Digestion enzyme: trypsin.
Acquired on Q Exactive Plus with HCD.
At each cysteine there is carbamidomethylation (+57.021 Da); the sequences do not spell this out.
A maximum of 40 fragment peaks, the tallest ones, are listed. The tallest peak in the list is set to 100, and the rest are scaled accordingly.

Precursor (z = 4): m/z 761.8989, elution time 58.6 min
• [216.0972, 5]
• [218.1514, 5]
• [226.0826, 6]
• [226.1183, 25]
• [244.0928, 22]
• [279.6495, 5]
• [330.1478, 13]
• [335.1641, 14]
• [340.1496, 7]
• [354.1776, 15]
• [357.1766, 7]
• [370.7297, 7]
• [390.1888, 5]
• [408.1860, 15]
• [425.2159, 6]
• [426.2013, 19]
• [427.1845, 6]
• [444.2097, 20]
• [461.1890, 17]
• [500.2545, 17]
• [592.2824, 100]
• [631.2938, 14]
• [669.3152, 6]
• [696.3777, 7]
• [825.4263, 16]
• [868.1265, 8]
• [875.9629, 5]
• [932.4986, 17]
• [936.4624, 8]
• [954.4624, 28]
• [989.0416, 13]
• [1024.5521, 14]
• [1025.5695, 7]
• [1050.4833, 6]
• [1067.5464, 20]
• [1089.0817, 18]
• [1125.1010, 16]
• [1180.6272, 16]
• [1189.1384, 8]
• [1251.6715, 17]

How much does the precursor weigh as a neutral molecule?
The expression (m/z − 1.00728) × 4 evaluates to 3043.566 Da.

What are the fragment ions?
a2 216.10; y2 218.15; b2-H2O 226.08; PQ internal 226.12; b2 244.09; b3-NH3 340.15; PQQ internal 354.18; b3 357.18; PQQA internal 425.22; b4-H2O 426.20; b4-NH3 427.18; b4 444.21; b6 669.32; y7 696.38; y8 825.43; y17²⁺ 932.50; y9 954.46; y18²⁺ 989.04; y19²⁺ 1024.55; b10-H2O 1050.48; y10 1067.55; y20²⁺ 1089.08; y11 1180.63; y12 1251.67

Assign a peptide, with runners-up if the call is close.
QDISPQQAEALNEQLKALIEENGGHIAK (confident)

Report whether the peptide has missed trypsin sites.
The peptide has 1, after K16.

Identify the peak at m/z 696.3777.
The signal at m/z 696.3777 is annotated y7: the last 7 residues (NGGHIAK), charge 1+.